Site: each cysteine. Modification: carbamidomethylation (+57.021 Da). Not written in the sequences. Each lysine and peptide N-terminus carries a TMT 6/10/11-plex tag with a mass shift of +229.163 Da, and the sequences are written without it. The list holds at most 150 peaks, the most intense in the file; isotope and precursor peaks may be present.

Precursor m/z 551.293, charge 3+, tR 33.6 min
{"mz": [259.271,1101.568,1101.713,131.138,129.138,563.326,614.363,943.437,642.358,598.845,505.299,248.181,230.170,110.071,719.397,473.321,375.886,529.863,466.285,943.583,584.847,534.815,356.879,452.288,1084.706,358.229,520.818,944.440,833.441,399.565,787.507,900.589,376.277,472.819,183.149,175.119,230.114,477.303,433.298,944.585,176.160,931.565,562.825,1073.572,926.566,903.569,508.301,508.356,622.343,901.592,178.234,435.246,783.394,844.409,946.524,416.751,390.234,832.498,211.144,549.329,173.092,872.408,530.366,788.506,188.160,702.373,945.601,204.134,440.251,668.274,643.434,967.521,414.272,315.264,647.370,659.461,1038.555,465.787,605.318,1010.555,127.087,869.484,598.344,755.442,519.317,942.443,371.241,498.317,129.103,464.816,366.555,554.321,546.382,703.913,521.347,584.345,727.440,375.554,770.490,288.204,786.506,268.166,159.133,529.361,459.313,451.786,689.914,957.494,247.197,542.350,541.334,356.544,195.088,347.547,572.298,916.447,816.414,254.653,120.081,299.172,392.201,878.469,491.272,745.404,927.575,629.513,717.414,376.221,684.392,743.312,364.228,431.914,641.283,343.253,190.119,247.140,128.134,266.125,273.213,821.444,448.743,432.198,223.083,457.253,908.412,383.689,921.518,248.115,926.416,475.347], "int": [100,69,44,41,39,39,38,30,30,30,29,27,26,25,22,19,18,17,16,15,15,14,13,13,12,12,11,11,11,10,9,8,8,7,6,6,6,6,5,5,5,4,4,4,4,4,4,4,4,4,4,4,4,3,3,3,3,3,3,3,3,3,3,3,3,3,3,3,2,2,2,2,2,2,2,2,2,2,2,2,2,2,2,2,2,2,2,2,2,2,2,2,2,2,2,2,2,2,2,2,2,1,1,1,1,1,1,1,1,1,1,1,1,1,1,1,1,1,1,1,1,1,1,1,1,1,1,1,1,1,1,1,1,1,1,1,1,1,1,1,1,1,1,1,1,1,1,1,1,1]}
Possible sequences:
#1 QFHINPNHM[+15.9949]LR: confident
Monoisotopic mass: 1650.8616 Da
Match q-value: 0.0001
Protein's organism: Bacillus subtilis
Observed mass: 1650.857 Da
Ion assignments: 110.071 is Imm-H, 120.081 is Imm-F, 128.134 is reporter ion, 129.138 is reporter ion, 131.138 is reporter ion, 175.119 is y1, 230.170 is whole tag, 288.204 is y2, 358.229 is b1, 371.241 is y3-CH4SO, 383.689 is y6-NH3(2+), 392.201 is y6(2+), 477.303 is a2, 505.299 is b2, 508.301 is y4-CH4SO, 572.298 is y4, 614.363 is a3, 622.343 is y5-CH4SO, 642.358 is b3, 719.397 is y6-CH4SO, 755.442 is b4, 783.394 is y6, 833.441 is y7-CH4SO, 869.484 is b5, 946.524 is y8-CH4SO

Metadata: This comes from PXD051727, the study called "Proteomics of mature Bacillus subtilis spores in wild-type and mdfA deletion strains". Derived from Bacillus subtilis PY79. Sample details: strain: PY79; material: mature spores; extract: high pH reversed-phase peptide fraction; fraction: 6. Digestion was done with trypsin. Acquisition was done on Orbitrap Fusion.